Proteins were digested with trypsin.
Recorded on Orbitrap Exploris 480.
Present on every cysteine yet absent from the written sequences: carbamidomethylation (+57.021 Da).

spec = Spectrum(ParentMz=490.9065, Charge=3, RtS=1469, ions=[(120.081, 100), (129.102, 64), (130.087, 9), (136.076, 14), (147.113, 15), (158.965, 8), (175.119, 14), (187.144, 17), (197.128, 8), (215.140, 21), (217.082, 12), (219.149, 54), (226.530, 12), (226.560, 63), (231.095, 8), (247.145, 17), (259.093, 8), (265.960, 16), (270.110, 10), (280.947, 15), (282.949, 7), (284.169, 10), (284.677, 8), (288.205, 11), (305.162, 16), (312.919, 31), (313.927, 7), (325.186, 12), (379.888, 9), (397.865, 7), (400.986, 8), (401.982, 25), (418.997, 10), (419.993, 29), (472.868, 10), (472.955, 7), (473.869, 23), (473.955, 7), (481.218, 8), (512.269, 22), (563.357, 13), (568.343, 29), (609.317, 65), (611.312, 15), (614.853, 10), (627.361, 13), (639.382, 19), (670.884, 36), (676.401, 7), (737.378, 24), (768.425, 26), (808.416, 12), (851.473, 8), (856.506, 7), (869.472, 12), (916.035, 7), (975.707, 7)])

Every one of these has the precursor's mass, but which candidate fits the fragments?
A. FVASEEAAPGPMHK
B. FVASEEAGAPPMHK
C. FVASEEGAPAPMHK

Answer: B

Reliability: high
Annotation: y1 147.11, y2 284.17, y4 512.27, y5 609.32, y5(2+) 305.16, y7 737.38, y8 808.42, b2 247.15, y1-18 129.10, y1-17 130.09, a2 219.15, imm F 120.08